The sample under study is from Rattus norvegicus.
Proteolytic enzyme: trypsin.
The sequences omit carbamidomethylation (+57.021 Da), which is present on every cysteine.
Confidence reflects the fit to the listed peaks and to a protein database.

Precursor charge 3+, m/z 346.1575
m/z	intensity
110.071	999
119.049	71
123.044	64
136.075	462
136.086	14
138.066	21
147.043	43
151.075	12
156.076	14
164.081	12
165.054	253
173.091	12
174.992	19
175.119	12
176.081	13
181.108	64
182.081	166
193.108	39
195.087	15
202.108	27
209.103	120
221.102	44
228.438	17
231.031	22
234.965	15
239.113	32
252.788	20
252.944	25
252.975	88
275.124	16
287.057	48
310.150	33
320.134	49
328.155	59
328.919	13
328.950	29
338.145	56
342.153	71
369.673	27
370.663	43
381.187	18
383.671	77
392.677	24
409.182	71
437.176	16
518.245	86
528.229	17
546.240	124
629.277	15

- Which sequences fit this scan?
  HAEAHHTAY
How sure: 99%

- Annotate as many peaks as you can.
  110.071 immonium H; 136.075 immonium Y; 182.081 y1; 546.240 b5; 209.103 b2; 518.245 a5; 383.671 b7-H2O++; 342.153 b6++; 409.182 b4; 181.108 a2; 338.145 b3; 320.134 b3-H2O; 221.102 HT-H2O internal; 310.150 a3; 239.113 HT internal; 392.677 b7++; 381.187 a4; 528.229 b5-H2O; 275.124 HH internal; 173.091 TA internal

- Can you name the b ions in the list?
  b2, b3, b4, b5, b6 and b7.

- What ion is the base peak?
  m/z 110.071, ion immonium H, the immonium ion of histidine.

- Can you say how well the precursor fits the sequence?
  -1.5 ppm, based on a calculated m/z of 346.1580.

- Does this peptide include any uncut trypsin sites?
  Missed sites: 0.